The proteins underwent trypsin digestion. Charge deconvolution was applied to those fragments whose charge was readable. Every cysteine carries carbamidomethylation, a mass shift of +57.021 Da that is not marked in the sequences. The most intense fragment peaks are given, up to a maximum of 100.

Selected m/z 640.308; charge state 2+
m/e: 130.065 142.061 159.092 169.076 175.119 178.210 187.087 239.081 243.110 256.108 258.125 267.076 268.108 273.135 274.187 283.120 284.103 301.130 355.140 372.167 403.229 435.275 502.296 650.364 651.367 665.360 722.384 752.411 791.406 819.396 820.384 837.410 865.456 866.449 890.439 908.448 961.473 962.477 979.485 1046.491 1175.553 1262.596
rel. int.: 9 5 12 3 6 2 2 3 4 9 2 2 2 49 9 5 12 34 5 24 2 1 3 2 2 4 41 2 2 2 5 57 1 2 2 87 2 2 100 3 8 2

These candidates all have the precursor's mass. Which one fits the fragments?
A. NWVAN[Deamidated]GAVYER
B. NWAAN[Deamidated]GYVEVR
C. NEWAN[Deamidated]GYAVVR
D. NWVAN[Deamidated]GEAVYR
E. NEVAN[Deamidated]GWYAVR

B

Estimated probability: 99%
Fragment ions: 159.092 is imm(W), 175.119 is y1, 258.125 is int WA, 273.135 is a2, 274.187 is y2, 283.120 is b2-H2O, 284.103 is b2-NH3, 301.130 is b2, 355.140 is b3-NH3, 372.167 is b3, 403.229 is y3, 502.296 is y4, 665.360 is y5, 722.384 is y6, 819.396 is y7-H2O, 820.384 is y7-NH3, 837.410 is y7, 890.439 is y8-H2O, 908.448 is y8, 961.473 is y9-H2O, 962.477 is y9-H2O+i, 979.485 is y9